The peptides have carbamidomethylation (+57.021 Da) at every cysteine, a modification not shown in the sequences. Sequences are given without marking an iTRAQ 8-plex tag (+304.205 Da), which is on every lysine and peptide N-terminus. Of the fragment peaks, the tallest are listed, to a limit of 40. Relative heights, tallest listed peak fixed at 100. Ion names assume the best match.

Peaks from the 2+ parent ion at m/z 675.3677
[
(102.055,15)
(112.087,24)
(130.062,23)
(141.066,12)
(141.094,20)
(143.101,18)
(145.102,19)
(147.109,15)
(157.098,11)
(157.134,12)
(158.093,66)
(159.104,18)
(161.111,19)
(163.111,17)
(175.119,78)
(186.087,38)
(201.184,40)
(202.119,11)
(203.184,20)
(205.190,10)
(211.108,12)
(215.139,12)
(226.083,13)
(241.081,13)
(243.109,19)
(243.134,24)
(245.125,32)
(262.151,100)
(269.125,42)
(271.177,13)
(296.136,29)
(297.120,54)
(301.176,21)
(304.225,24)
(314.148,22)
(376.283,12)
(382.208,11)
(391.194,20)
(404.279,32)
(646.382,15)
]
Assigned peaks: 102.055 E immonium, 112.087 R-NH3 immonium, 158.093 y1-NH3, 175.119 y1, 186.087 int GGA, 243.109 int QGG, 245.125 y2-NH3, 262.151 y2, 314.148 int QGGA, 376.283 a1, 391.194 y3, 404.279 b1, 646.382 b4
Putative peptide: VQGGALEESR 99%
PTMs: only the fixed ones | Chemical formula: C49[13C]7H96N17[15N]O20 | Share of listed intensity explained: 47% | Bond coverage: 5 of 9

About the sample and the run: Species: Rattus rattus. Recorded for this sample: material: INS-1E insulinoma cells; strain: INS-1E. Cleaved with trypsin. Instrument used: LTQ Orbitrap Velos. Fragmentation used: HCD.